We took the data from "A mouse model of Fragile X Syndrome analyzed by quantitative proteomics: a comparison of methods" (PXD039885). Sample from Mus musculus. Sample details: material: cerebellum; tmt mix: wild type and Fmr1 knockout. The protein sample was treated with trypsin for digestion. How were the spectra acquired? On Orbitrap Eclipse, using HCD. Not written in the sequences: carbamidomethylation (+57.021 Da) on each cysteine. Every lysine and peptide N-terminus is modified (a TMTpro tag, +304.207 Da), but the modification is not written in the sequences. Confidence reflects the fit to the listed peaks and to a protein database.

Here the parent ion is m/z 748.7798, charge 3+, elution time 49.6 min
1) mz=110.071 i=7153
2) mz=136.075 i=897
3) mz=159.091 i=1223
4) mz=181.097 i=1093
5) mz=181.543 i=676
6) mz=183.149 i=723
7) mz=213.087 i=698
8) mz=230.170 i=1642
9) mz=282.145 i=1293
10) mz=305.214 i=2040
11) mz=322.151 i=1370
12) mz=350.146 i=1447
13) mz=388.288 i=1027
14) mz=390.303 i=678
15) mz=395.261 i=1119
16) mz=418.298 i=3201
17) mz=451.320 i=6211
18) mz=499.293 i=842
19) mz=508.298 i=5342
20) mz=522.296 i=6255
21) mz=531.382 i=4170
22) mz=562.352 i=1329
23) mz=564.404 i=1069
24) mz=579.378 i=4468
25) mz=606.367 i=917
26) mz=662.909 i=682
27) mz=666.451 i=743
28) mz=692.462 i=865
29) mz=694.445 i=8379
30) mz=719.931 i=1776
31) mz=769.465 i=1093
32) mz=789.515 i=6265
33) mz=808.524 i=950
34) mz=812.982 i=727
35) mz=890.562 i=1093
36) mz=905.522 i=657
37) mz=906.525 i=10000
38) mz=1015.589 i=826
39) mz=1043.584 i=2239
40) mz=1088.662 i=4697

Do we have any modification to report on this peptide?
No modifications to list.

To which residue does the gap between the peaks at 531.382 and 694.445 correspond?
Observed difference: 163.063. Matching residue: tyrosine (Y). Residue mass: 163.063.

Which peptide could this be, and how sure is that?
LLYPDHIPTTPLQK
P(correct): 99%

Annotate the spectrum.
imm H 110.071
imm Y 136.075
internal PD 213.087
cleaved tag 305.214
internal PDH 350.146
a1 390.303
y4++ 395.261
b1 418.298
y1 451.320
b6++ 522.296
b2 531.382
y2-NH3 562.352
y2 579.378
a3 666.451
y3 692.462
b3 694.445
y4 789.515
y5 890.562
b5 906.525
a6 1015.589
b6 1043.584
y7 1088.662

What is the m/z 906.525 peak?
m/z 906.525 represents b5, namely the first 5 residues (LLYPD), charge 1+.

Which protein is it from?
Ubiquinone biosynthesis protein COQ4 homolog, mitochondrial (Coq4, Q8BGB8), residues 37 to 50.

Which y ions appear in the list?
y1, y2, y3, y4, y5 and y7.